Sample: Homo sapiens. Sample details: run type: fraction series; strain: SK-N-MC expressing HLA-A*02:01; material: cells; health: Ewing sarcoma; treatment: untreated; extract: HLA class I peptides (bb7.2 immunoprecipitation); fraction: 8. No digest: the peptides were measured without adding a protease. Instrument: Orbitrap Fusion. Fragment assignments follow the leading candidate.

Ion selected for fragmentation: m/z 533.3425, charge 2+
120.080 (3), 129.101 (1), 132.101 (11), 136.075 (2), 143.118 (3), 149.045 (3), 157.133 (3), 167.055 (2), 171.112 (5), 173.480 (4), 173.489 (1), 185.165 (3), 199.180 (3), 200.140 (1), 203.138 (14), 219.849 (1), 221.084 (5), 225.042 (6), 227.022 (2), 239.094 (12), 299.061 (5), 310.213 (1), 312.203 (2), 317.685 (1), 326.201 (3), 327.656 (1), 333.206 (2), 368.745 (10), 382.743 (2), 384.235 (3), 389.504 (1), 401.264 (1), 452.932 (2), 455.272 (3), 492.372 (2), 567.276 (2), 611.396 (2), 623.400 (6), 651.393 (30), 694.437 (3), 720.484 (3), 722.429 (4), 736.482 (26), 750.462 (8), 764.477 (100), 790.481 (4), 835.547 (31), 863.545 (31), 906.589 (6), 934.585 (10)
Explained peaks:
ion	m/z
y1 +L	132.10
y2 +A	203.14
b2 +GL	171.11
b4 +GR	384.24
b5 +A	455.27
b7 +PV	651.39
b7++	326.20
b8 +L	764.48
b8++	382.74
b9 +V	863.55
b10 +A	934.59
b7-NH3++	317.69
a2	143.12
a3	200.14
a7	623.40
a8	736.48
a9	835.55
a10	906.59
int. PVL	310.21
Candidates, best first:
- GLGRAPVLVAL (confidence 99%)
Mods: none
Molecular formula: C49H88N14O12
Matched intensity: 74%
Backbone bonds with an ion: 7 of 10
Neutral mass: 1064.670 Da
Order taken from the database: G1-L2, G3-R4, P6-V7